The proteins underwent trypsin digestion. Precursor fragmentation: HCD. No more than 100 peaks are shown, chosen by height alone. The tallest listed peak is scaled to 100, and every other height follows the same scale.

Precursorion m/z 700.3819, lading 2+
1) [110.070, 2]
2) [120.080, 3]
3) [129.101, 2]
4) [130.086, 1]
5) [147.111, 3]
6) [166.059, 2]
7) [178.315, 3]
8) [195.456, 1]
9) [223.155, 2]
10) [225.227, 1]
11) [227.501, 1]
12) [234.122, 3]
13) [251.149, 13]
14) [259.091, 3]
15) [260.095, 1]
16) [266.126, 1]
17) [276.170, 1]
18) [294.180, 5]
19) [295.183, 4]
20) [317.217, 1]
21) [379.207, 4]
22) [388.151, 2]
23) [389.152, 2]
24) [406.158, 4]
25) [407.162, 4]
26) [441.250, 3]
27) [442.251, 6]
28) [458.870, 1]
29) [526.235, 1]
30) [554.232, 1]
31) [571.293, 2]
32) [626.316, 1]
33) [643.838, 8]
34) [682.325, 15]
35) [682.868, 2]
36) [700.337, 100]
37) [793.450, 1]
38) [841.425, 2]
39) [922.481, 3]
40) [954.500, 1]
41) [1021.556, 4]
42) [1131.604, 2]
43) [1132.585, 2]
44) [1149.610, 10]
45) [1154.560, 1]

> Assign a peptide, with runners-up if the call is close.
LHQVEYALEAVK, 0.99

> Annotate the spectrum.
110.070 = imm. H; 129.101 = y1-H2O; 130.086 = y1-NH3; 147.111 = y1; 223.155 = a2; 251.149 = b2; 266.126 = HQ internal; 317.217 = y3; 379.207 = b3; 643.838 = y11 2+; 793.450 = y7; 841.425 = b7; 922.481 = y8; 954.500 = b8; 1021.556 = y9; 1131.604 = y10-H2O; 1132.585 = y10-NH3; 1149.610 = y10

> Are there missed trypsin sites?
It has none.

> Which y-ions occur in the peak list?
y1, y3, y7, y8, y9, y10 and y11.

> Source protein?
BY PROTMAP: gi|472586140|gb|EMS23668.1| 20S proteasome subunit alpha 6 [Rhodosporidium toruloides NP11] gi|647397774|emb|CDR41021.1| RHTO0S05e10924g1_1 [Rhodosporidium toruloides] (FGENESH: predicted gene_12.313, A0A0K3CNP1, Rhodotorula toruloides), residues 19 to 30 (other genes whose proteins hold it: 2).